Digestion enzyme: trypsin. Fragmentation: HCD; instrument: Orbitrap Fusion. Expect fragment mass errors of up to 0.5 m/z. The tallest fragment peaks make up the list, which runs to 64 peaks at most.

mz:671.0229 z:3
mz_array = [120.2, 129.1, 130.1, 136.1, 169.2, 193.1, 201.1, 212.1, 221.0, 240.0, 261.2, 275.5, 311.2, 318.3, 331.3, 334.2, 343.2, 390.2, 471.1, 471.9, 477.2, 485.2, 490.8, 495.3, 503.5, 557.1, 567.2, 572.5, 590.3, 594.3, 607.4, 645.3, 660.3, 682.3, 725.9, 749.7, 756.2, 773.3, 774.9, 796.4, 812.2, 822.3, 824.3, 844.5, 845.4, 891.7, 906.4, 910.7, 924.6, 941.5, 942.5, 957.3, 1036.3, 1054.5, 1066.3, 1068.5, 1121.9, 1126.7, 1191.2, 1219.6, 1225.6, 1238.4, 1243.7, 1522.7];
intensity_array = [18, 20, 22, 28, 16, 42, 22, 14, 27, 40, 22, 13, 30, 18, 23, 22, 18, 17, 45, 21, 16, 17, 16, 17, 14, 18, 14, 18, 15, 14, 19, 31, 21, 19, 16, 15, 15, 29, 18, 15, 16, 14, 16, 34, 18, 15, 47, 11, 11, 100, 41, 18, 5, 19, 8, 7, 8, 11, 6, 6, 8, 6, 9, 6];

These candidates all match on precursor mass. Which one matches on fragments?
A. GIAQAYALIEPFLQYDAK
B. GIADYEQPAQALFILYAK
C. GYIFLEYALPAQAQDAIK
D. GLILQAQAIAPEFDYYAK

Answer: C

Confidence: 0.99
Peak assignments: y3 at 331.3 | y6 at 645.3 | y7 at 773.3 | y8 at 844.5 | y9 at 941.5 | y9 2+ at 471.1 | y10 at 1054.5 | b2 at 221.0 | b3 at 334.2 | b5 at 594.3 | b11 at 1238.4 | y1-H2O at 129.1 | y1-NH3 at 130.1 | a2 at 193.1 | Y immonium at 136.1 | y8 iso1 at 845.4 | y9 iso1 at 942.5